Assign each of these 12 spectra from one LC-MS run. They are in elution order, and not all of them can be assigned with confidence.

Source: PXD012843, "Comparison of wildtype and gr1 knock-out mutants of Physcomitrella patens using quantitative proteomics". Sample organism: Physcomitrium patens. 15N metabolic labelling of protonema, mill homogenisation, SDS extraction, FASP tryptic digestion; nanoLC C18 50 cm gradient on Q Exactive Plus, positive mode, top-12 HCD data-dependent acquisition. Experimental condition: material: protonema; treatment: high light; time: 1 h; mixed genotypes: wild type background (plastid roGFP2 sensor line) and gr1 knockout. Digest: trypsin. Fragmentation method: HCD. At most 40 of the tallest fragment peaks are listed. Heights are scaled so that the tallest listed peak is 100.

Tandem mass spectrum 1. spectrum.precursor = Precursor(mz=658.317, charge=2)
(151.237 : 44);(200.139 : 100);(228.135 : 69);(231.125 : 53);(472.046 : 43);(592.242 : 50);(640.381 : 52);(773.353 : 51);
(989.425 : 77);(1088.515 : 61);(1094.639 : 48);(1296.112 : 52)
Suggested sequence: NLVESN[+0.9840]GQNPSR
Estimated probability: 0.55
Also possible: NLVESNGQN[+0.9840]PSR, 0.10; NLVESNGQ[+0.9840]NPSR, 0.05
Too few site-determining ions to place the modification firmly.
Neutral mass: 1314.619 Da
Identified fragments (first sequence):
200.139 → a2
228.135 → b2
773.353 → y7
989.425 → y9
1088.515 → y10

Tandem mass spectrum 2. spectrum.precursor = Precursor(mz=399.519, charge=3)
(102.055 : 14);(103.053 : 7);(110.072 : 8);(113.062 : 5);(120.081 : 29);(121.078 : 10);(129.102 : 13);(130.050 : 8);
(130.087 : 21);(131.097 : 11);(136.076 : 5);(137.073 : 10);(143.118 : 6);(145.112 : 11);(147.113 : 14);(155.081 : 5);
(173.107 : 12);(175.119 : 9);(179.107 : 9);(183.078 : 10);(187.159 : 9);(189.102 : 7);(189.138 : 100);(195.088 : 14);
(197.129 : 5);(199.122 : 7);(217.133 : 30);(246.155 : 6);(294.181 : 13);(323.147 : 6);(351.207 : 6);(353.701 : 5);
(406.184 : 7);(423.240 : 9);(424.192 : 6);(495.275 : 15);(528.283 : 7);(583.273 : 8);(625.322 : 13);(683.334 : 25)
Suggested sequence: GHQTEDSFFK picked at isotope +1
Estimated probability: 0.99
Molecular formula: C53H74N14O18 | Monoisotopic mass: 1194.5306 Da | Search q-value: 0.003 | Species: Physcomitrium patens | Neutral mass: 1195.535 Da (M+1 peak)
Identified fragments:
102.055 → immonium E
110.072 → immonium H
120.081 → immonium F
129.102 → y1-H2O
130.087 → y1-NH3
147.113 → y1
195.088 → b2
294.181 → y2
323.147 → b3
406.184 → b4-H2O
423.240 → y3-H2O
424.192 → b4
528.283 → y4

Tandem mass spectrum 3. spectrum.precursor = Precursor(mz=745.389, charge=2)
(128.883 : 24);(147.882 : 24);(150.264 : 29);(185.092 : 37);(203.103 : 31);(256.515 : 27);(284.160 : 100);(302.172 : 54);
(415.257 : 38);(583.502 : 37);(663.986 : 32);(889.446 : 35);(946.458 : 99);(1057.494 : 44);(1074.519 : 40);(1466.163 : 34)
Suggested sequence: TTVIQGSGNDLVER picked at isotope +1
Estimated probability: 0.90
Molecular formula: C61H105N19O24 | Monoisotopic mass: 1487.7580 Da | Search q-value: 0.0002 | Species: Physcomitrium patens | Neutral mass: 1488.763 Da (M+1 peak)
Identified fragments:
185.092 → b2-H2O
203.103 → b2
284.160 → b3-H2O
302.172 → b3
415.257 → b4
889.446 → y8
946.458 → y9
1057.494 → y10-NH3
1074.519 → y10

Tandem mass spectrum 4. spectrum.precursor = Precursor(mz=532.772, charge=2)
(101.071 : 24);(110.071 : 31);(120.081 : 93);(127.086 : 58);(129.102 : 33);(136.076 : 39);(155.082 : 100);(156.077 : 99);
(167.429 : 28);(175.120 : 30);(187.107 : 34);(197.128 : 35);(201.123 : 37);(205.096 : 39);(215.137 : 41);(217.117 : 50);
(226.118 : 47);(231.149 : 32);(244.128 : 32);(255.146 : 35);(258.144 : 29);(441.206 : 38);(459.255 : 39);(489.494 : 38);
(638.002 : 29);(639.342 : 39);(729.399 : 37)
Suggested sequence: GPAEAVVDAVH
Estimated probability: 0.99
Molecular formula: C46H73N13O16 | Monoisotopic mass: 1063.5298 Da | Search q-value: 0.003 | Neutral mass: 1063.529 Da
Identified fragments:
110.071 → immonium H
127.086 → a2
155.082 → b2
156.077 → y1
226.118 → b3
255.146 → y2
441.206 → y4
639.342 → y6

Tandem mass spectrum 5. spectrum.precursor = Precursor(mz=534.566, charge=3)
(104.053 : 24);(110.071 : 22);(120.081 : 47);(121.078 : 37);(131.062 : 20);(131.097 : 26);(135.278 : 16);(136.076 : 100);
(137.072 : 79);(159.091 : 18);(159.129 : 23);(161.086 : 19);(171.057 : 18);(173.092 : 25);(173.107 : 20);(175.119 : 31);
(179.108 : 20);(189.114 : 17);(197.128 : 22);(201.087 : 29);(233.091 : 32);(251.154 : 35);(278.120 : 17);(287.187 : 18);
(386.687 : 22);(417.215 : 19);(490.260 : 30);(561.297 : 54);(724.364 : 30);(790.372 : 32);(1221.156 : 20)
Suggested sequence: AEEEAESMYASIDR picked at isotope +1
Estimated probability: 0.90
Molecular formula: C65H101N17O28S | Monoisotopic mass: 1599.6723 Da | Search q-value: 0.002 | Neutral mass: 1600.676 Da (M+1 peak)
Identified fragments:
104.053 → immonium M
136.076 → immonium Y
173.092 → a2
175.119 → y1
201.087 → b2
490.260 → y4
561.297 → y5
724.364 → y6

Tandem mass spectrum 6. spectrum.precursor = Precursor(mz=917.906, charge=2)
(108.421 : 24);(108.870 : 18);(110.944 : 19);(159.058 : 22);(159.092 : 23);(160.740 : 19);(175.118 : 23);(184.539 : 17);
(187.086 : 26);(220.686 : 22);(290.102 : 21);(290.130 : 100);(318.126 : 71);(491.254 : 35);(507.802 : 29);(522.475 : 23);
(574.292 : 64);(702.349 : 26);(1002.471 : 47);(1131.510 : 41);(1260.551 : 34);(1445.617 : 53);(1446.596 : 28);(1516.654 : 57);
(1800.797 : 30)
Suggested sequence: MWAGQEENWQAAQER picked at isotope +1
Estimated probability: 0.99
Molecular formula: C78H112N24O26S | Monoisotopic mass: 1832.7900 Da | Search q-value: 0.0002 | Species: Physcomitrium patens | Neutral mass: 1833.797 Da (M+1 peak)
Identified fragments:
159.092 → immonium W
175.118 → y1
290.130 → a2
318.126 → b2
574.292 → y5
702.349 → y6
1002.471 → y8
1131.510 → y9
1260.551 → y10
1516.654 → y13

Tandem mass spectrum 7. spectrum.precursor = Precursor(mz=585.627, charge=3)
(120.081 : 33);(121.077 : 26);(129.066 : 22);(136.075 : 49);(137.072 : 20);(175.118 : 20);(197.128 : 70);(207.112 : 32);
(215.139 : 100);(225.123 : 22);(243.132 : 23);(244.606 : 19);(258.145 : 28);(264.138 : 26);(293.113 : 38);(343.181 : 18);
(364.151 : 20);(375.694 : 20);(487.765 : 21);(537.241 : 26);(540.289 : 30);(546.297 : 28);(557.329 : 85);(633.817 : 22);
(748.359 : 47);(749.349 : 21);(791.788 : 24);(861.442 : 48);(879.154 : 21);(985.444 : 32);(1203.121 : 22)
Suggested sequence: EISSAYEILSDDQKR picked at isotope +1
Estimated probability: 0.99
Molecular formula: C74H120N20O29 | Monoisotopic mass: 1752.8530 Da | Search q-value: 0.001 | Species: Physcomitrium patens | Neutral mass: 1753.859 Da (M+1 peak)
Identified fragments:
136.075 → immonium Y
175.118 → y1
215.139 → a2
225.123 → b2-H2O
243.132 → b2
364.151 → internal AYE
487.765 → y8(2+)
546.297 → y4
633.817 → y10(2+)
748.359 → y6
861.442 → y7

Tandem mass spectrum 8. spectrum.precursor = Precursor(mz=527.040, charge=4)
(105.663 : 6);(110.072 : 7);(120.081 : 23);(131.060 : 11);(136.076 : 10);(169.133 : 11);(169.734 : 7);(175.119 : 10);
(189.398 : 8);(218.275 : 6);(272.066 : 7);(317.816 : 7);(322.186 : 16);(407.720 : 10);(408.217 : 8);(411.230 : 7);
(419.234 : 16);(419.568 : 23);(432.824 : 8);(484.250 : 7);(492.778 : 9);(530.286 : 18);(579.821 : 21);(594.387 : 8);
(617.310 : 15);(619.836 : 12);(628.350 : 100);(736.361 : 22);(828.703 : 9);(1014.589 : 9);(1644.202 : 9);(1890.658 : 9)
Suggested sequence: LQHLDEIPVNQLRPEFR picked at isotope +1
Estimated probability: 0.90
Molecular formula: C94H150N28O27 | Monoisotopic mass: 2103.1225 Da | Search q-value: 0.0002 | Species: Physcomitrium patens | Neutral mass: 2104.131 Da (M+1 peak)
Identified fragments:
110.072 → immonium H
120.081 → immonium F
175.119 → y1
322.186 → y2
419.234 → y10(3+)
419.568 → y10(3+) 13C
530.286 → y8(2+)
579.821 → y9(2+)
619.836 → y10-NH3(2+)
628.350 → y10(2+)
736.361 → b6

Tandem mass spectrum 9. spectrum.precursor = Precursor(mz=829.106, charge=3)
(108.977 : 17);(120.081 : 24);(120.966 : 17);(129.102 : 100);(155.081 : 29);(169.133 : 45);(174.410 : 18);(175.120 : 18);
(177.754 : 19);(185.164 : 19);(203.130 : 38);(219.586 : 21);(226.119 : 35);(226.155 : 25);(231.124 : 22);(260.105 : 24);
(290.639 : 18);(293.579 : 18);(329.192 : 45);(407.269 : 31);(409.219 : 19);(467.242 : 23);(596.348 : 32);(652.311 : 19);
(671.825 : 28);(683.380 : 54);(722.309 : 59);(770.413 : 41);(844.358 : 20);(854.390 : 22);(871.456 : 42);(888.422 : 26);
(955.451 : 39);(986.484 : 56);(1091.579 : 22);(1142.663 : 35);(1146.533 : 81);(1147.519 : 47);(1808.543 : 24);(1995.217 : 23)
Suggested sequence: VKPFTVVGGSLGPVC[+57.0215]DTSSPGIGPR picked at isotope +1
Estimated probability: 0.90
Molecular formula: C109H178N30O34S | Monoisotopic mass: 2483.2842 Da | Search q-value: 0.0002 | Species: Physcomitrium patens | Neutral mass: 2484.296 Da (M+1 peak)
Identified fragments:
120.081 → immonium F
175.120 → y1
329.192 → y3
596.348 → y6
671.825 → y13(2+)
683.380 → y7
770.413 → y8
871.456 → y9
986.484 → y10
1142.663 → b12
1146.533 → y11

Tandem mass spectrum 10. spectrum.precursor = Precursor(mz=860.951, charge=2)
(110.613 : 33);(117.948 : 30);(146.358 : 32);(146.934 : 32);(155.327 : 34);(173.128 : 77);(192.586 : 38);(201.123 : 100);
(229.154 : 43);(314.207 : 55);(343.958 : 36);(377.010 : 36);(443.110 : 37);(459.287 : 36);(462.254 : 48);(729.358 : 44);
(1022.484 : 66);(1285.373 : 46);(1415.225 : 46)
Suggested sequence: SILAEAINM[+15.9949]EGLSLDK picked at isotope +1
Estimated probability: 0.80
Neutral mass: 1719.887 Da (M+1 peak)
Identified fragments:
173.128 → a2
201.123 → b2
314.207 → b3
462.254 → y4
1022.484 → y9

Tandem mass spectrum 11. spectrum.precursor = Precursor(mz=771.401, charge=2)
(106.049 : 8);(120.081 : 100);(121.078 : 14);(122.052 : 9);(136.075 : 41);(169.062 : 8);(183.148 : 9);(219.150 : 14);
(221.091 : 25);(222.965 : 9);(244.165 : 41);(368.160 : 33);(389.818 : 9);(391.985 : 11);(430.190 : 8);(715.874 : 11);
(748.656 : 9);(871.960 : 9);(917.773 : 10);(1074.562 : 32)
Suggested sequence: YGFVSDIESVSIPK picked at isotope +1
Estimated probability: 0.85
Molecular formula: C71H109N15O23 | Monoisotopic mass: 1539.7821 Da | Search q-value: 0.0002 | Neutral mass: 1540.787 Da (M+1 peak)
Identified fragments:
120.081 → immonium F
136.075 → immonium Y
221.091 → b2
244.165 → y2
368.160 → b3
1074.562 → y10

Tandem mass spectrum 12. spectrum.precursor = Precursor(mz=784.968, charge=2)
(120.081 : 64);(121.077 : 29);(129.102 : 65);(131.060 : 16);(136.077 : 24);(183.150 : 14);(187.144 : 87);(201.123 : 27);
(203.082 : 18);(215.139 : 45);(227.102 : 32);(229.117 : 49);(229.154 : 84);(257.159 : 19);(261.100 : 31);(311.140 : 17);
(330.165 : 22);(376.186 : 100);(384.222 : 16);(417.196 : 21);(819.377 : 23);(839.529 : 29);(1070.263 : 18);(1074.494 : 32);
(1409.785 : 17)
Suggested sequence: TLDSTLVVVGVGAKPL
Estimated probability: 0.80
Neutral mass: 1567.921 Da
Identified fragments:
187.144 → a2
215.139 → b2
229.154 → y2
257.159 → internal GAK
330.165 → b3
417.196 → b4
839.529 → y9